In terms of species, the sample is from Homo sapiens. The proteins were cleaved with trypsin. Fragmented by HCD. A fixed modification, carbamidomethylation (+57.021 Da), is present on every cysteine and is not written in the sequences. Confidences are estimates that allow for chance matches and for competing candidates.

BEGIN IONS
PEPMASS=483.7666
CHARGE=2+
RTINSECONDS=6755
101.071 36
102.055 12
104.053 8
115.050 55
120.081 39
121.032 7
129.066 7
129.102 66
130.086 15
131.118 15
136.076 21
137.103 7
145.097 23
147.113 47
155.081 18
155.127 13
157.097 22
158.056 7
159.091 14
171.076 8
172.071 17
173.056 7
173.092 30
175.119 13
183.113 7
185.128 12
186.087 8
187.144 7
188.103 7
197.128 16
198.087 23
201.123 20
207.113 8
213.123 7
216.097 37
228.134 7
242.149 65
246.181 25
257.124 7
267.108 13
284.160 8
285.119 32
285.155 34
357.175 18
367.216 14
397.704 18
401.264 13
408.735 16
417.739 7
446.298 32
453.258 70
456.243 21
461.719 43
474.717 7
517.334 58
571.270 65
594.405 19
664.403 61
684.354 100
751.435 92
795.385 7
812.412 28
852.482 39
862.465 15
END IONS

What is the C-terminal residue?
Lysine, symbol K.

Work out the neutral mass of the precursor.
In daltons, 965.519, from (m/z − 1.00728) × 2.

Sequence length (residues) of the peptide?
It contains 9 residues.

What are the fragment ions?
147.113  y1 +K
246.181  y2 +V
446.298  y4 +TV
517.334  y5 +A
664.403  y6 +F
751.435  y7 +S
852.482  y8 +T
115.050  b1 +[Carbamyl]-A
216.097  b2 +T
129.102  y1-H2O
130.086  y1-NH3
367.216  y7-H2O^2
417.739  y8-H2O^2
198.087  b2-H2O
285.119  b3-H2O
188.103  a2
120.081  F immonium

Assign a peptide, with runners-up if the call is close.
[Carbamyl]-ATSFATVVK
Conf.: 99%

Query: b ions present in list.
b1 and b2.

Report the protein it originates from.
Microtubule-actin cross-linking factor 1, isoforms 1/2/3/4/5 (MACF1, Q9UPN3), residues 3670 to 3678.

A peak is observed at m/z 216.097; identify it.
What appears at m/z 216.097 is b2, namely the first 2 residues (AT), charge 1+.